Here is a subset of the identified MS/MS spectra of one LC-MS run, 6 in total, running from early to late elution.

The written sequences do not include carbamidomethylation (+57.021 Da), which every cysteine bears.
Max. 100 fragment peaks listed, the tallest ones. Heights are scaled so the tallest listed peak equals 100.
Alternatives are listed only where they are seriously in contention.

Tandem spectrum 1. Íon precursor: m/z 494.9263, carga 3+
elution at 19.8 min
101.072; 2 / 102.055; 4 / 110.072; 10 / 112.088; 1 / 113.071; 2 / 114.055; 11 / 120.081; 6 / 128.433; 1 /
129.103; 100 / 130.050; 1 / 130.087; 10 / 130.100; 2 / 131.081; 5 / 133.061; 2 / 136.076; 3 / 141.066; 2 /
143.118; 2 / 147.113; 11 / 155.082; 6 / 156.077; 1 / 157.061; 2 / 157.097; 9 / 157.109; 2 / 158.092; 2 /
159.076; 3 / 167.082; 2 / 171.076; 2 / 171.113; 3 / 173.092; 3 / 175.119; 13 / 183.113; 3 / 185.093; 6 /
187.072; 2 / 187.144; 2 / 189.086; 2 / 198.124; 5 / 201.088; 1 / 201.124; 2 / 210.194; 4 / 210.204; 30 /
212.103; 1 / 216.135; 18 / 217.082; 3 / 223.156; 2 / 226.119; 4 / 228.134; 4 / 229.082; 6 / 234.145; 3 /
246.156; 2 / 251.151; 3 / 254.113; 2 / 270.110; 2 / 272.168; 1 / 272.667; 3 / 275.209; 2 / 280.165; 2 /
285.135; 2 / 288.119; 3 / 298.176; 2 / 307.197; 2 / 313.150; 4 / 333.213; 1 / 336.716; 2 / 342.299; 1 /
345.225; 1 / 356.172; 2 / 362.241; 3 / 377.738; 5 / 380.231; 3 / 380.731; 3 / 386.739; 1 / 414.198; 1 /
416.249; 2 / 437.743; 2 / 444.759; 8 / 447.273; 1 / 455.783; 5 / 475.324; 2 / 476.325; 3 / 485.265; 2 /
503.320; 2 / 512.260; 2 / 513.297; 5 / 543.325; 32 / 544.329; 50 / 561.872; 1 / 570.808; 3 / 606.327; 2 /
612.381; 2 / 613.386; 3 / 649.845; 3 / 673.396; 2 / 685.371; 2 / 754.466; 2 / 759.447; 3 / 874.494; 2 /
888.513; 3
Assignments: 175.12 y1 | 272.17 y2 | 754.47 y6 | 377.74 y6(2+) | 455.78 y8(2+) | 513.30 y9(2+) | 570.81 y10(2+) | 606.33 y11(2+) | 649.85 y12(2+) | 685.37 y13(2+) | 114.06 b1 | 185.09 b2 | 157.11 y1-H2O | 158.09 y1-NH3 | 447.27 y8-NH3(2+) | 167.08 b2-H2O | 254.11 b3-H2O | 157.10 a2 | 112.09 immonium R-NH3
Call: (+42.01)-AASADDGVPTKRPR (fairly confident, 90%)
Modifications: acetylation on the N-terminus; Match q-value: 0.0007

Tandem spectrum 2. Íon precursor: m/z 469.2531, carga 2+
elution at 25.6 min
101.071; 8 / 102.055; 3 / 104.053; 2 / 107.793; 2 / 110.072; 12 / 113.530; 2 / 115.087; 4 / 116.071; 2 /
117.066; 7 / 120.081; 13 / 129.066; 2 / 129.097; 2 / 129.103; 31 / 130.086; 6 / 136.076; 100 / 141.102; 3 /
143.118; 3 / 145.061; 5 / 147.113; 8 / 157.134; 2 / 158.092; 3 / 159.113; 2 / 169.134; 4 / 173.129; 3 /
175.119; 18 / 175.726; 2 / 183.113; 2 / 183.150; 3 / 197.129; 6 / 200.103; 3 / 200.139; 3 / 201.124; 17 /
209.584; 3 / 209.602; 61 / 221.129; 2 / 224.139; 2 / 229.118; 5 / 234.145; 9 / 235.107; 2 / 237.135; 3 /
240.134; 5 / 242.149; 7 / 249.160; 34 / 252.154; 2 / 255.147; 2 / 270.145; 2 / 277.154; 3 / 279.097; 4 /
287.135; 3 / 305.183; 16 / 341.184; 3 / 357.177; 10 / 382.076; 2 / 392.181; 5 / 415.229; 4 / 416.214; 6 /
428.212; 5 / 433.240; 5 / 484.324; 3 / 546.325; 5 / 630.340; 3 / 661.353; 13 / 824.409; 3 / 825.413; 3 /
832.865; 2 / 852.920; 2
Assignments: 147.11 y1 | 234.15 y2 | 305.18 y3 | 433.24 y4 | 546.33 y5 | 661.35 y6 | 824.41 y7 | 277.15 b2 | 392.18 b3 | 129.10 y1-H2O | 130.09 y1-NH3 | 415.23 y4-H2O | 416.21 y4-NH3 | 249.16 a2 | 200.10 QA internal | 201.12 DI-CO internal | 229.12 DI internal | 242.15 IQ internal | 279.10 YD internal | 287.14 QAS internal | 357.18 DIQ internal | 428.21 DIQA internal | 101.07 immonium Q | 136.08 immonium Y
Call: LYDIQASK (confident, 99%)
Modifications: none; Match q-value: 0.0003

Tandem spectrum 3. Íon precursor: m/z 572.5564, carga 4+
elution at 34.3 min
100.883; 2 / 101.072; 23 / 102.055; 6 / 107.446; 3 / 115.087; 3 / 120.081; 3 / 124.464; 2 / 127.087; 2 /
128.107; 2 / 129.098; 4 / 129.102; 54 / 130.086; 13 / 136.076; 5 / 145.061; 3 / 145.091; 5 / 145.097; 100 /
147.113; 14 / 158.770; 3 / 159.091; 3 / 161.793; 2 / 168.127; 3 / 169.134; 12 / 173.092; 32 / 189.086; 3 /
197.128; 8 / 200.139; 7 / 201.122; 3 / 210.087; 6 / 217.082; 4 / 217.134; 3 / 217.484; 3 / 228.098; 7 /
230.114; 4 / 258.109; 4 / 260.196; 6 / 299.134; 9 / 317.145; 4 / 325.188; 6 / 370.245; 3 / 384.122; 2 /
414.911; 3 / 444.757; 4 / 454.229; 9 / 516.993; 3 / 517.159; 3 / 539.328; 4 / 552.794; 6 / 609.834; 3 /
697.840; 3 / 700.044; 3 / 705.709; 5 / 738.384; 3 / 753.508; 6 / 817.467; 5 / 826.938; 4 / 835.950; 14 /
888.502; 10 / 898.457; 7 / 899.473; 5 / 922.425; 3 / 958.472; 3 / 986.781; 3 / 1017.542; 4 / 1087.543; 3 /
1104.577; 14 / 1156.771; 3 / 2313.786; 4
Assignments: 147.11 y1 | 260.20 y2 | 817.47 y7 | 888.50 y8 | 444.76 y8(2+) | 1017.54 y9 | 1104.58 y10 | 552.79 y10(2+) | 835.95 y15(2+) | 705.71 y20(3+) | 173.09 b2 | 230.11 b3 | 317.15 b4 | 129.10 y1-H2O | 130.09 y1-NH3 | 1087.54 y10-NH3 | 826.94 y15-H2O(2+) | 299.13 b4-H2O | 145.10 a2 | 145.06 GS internal | 169.13 PV-CO internal | 189.09 ST internal | 197.13 PV internal | 200.14 AK internal | 201.12 IS internal | 217.08 SE internal | 258.11 QE internal | 325.19 PVQ internal | 454.23 PVQE internal | 101.07 immonium Q | 102.06 immonium E | 159.09 immonium W
Call: TAGSTAKPVQEISEAGGRWTIK (fairly confident, 90%)
Modifications: none; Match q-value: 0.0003

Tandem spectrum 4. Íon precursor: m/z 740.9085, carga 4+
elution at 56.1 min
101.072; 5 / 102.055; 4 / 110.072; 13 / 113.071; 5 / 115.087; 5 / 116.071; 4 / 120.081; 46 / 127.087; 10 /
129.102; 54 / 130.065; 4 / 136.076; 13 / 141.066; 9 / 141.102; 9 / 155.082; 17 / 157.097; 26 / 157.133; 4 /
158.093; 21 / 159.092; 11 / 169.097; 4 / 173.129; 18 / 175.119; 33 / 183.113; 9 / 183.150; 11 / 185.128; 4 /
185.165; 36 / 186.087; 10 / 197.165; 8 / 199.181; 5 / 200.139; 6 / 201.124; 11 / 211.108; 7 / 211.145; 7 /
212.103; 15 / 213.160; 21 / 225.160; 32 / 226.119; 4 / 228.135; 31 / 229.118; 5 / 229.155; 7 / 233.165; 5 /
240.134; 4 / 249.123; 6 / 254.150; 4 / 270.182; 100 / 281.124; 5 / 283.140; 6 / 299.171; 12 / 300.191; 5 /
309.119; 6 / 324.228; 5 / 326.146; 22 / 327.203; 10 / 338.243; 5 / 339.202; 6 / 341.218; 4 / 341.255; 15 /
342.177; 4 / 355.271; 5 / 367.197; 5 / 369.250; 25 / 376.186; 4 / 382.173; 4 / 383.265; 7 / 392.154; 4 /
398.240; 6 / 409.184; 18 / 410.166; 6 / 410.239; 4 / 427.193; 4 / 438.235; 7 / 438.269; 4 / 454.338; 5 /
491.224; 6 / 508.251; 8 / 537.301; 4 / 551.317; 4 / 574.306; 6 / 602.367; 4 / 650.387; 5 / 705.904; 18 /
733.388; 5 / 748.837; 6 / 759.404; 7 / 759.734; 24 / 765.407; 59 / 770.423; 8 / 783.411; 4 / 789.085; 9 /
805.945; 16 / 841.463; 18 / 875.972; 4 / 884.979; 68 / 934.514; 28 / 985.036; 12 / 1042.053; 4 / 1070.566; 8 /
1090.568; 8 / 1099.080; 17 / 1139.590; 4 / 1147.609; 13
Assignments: 175.12 y1 | 705.90 y12(2+) | 770.42 y13(2+) | 805.95 y14(2+) | 841.46 y15(2+) | 884.98 y16(2+) | 934.51 y17(2+) | 985.04 y18(2+) | 1042.05 y19(2+) | 1070.57 y20(2+) | 1099.08 y21(2+) | 1147.61 y22(2+) | 765.41 y22(3+) | 789.09 y23(3+) | 157.10 b2 | 270.18 b3 | 369.25 b4 | 158.09 y1-NH3 | 875.97 y16-H2O(2+) | 1090.57 y21-NH3(2+) | 650.39 b7-NH3 | 129.10 a2 | 341.26 a4 | 127.09 PG-CO internal | 141.10 AP-CO internal | 155.08 PG internal | 169.10 AP internal | 173.13 TV-CO internal | 183.11 TV-H2O internal | 185.17 VL-CO internal | 186.09 NA internal | 200.14 LN-CO internal | 201.12 TV internal | 212.10 PGG internal | 213.16 VL internal | 226.12 APG internal | 228.14 LN internal | 283.14 NAP internal | 299.17 LNA internal | 326.15 PGGN internal | 327.20 VLN internal | 398.24 VLNA internal | 409.18 AAEH internal | 427.19 PGGNT internal | 102.06 immonium E | 110.07 immonium H
Call: GVLVLNAPGGNTVSAAEHACTLLLGLTRR (confident, 99%)
Modifications: only the fixed ones; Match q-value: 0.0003

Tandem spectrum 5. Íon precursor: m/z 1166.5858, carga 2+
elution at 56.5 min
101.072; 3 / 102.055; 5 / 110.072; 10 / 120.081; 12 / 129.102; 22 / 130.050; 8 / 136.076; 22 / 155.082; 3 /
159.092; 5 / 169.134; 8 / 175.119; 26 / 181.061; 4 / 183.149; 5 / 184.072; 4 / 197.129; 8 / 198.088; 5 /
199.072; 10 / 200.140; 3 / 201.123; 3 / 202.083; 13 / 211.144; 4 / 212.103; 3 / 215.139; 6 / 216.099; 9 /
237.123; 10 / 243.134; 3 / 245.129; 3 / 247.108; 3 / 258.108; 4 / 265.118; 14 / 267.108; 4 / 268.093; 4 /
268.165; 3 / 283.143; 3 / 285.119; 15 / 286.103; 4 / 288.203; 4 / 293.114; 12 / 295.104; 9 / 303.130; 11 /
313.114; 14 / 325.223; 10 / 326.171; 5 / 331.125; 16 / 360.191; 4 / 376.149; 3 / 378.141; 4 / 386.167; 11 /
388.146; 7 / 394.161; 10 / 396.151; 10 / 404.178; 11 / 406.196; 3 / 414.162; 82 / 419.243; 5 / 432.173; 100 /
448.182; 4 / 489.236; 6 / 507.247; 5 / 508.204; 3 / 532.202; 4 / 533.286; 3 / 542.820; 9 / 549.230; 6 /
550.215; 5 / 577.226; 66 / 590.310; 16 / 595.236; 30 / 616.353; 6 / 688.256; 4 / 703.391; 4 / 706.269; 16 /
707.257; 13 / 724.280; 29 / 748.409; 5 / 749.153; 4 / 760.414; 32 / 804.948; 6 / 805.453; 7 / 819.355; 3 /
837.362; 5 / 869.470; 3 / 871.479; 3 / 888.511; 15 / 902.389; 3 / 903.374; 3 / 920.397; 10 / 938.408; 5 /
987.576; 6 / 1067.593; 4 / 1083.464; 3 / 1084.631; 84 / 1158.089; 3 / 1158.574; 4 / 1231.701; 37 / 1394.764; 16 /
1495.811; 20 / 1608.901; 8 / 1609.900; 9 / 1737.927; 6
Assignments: 175.12 y1 | 288.20 y2 | 419.24 y3 | 533.29 y4 | 590.31 y5 | 703.39 y6 | 760.41 y7 | 888.51 y8 | 987.58 y9 | 1084.63 y10 | 542.82 y10(2+) | 1231.70 y11 | 616.35 y11(2+) | 1394.76 y12 | 1495.81 y13 | 748.41 y13(2+) | 1608.90 y14 | 804.95 y14(2+) | 1737.93 y15 | 869.47 y15(2+) | 130.05 b1 | 331.13 b3 | 432.17 b4 | 595.24 b5 | 724.28 b6 | 837.36 b7 | 938.41 b8 | 871.48 y8-NH3 | 199.07 b2-H2O | 313.11 b3-H2O | 414.16 b4-H2O | 577.23 b5-H2O | 706.27 b6-H2O | 707.26 b6-NH3 | 819.36 b7-H2O | 920.40 b8-H2O | 1083.46 b9-H2O | 102.06 a1 | 303.13 a3 | 404.18 a4 | 169.13 PV-CO internal | 184.07 SN-H2O internal | 197.13 PV internal | 198.09 NT-H2O internal | 202.08 SN internal | 215.14 LT internal | 216.10 NT internal | 237.12 TY-CO internal | 243.13 EL internal | 245.13 FP internal | 247.11 TY-H2O internal | 265.12 TY internal | 293.11 YE internal | 325.22 PVK internal | 376.15 TYE-H2O internal | 394.16 TYE internal | 406.20 YEL internal | 507.25 TYEL internal | 508.20 NTYE internal | 120.08 immonium F | 136.08 immonium Y | 805.45 y14(2+) iso1 | 1609.90 y14 iso1
Call: (+42.01)-SSNTYELTYFPVKGLGNMIR (confident, 99%)
Modifications: acetylation on the N-terminus; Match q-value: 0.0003

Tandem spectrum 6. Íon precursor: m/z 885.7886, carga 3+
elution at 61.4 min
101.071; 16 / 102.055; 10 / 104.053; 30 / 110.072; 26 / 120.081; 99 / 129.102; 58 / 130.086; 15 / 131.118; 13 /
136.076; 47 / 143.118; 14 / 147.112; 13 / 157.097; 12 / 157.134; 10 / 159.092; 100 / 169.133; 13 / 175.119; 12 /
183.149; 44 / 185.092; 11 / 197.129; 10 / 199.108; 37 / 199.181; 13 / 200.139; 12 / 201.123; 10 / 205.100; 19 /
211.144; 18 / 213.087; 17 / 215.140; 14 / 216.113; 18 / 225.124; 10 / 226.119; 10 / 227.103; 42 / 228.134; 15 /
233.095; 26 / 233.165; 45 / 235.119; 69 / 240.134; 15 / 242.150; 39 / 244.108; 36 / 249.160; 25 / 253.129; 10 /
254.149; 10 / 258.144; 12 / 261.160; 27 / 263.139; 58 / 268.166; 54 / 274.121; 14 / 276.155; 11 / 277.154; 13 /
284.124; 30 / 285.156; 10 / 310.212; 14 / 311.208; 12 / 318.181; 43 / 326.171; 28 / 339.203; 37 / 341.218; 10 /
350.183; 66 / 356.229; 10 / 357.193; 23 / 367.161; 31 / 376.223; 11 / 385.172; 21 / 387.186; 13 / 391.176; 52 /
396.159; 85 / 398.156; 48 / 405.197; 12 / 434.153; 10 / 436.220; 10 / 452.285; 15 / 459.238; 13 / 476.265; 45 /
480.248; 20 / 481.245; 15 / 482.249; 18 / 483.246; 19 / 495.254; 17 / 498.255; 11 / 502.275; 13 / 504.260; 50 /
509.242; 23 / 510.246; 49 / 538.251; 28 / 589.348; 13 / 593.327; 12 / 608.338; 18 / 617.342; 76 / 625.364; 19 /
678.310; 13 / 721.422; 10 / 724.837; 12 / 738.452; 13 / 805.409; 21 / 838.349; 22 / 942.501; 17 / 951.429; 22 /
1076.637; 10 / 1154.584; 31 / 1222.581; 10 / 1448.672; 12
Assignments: 147.11 y1 | 276.16 y2 | 405.20 y3 | 678.31 y5 | 838.35 y6 | 951.43 y7 | 1222.58 y10 | 1448.67 y12 | 724.84 y12(2+) | 805.41 y22(3+) | 242.15 b2 | 341.22 b3 | 625.36 b6 | 738.45 b7 | 1076.64 b11 | 129.10 y1-H2O | 130.09 y1-NH3 | 258.14 y2-H2O | 387.19 y3-H2O | 225.12 b2-NH3 | 495.25 b5-NH3 | 608.34 b6-NH3 | 721.42 b7-NH3 | 101.07 immonium Q | 102.06 immonium E | 104.05 immonium M
Call: LQVGNILPLGAMPEGTIICCIEEK (fairly confident, 90%)
Modifications: only the fixed ones; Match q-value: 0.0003

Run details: Sample species: Macrostomum lignano. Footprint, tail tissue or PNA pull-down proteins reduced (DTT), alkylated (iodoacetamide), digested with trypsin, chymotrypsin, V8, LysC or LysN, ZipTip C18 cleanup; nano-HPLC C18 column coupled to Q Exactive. Conditions of this sample: strain: DV1. Enzymatic digestion was performed using trypsin. Instrument used: Q Exactive. Fragmentation used: HCD.